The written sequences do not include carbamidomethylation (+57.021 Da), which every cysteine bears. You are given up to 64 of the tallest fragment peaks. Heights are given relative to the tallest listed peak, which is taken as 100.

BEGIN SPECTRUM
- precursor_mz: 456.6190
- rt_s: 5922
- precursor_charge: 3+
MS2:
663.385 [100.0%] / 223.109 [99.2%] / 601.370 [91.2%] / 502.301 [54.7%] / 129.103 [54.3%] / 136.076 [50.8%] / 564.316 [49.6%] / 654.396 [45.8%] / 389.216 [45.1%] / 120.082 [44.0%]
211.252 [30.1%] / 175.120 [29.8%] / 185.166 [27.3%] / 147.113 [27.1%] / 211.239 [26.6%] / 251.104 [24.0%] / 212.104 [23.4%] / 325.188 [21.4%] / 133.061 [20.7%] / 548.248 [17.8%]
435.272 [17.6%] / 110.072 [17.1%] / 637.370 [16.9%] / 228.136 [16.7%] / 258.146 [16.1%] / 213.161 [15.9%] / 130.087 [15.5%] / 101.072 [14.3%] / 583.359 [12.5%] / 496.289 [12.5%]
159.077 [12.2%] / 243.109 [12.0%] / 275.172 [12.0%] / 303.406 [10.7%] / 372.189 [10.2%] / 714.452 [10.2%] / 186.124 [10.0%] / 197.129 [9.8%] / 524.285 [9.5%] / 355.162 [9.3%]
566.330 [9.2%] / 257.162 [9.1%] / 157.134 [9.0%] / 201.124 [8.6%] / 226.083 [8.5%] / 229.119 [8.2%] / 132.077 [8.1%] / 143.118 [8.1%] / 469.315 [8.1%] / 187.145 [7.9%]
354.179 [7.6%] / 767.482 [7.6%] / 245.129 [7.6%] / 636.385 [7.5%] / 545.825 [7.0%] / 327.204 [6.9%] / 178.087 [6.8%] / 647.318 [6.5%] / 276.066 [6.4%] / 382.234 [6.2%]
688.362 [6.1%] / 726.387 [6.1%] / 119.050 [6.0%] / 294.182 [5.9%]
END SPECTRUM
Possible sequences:
* GKGLLNAIVINQK (confidence 0.99)
Modified residues: none | Elemental formula: C61H110N18O17 | Precursor error: +4.0 ppm | Bonds covered: 9 of 12 | Observed mass: 1366.835 Da | Order not shown by the fragments: G1-K2, G3-L5
Interpreted peaks: y5 (601.370) | y4 (502.301) | y1-18 (129.103) | b7 (654.396) | y3 (389.216) | y1 (147.113) | b7-17 (637.370) | y2-17 (258.146) | y1-17 (130.087) | immonium Q (101.072) | b6 (583.359) | y2 (275.172) | y3-17 (372.189) | y6 (714.452) | b2 (186.124) | b6-17 (566.330) | y2-18 (257.162) | b5 (469.315) | b8 (767.482) | b7-18 (636.385) | int VIN (327.204)

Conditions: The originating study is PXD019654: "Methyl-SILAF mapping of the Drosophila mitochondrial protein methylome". Species: Drosophila melanogaster. Digestion of the proteins employed trypsin. Fragmented using HCD.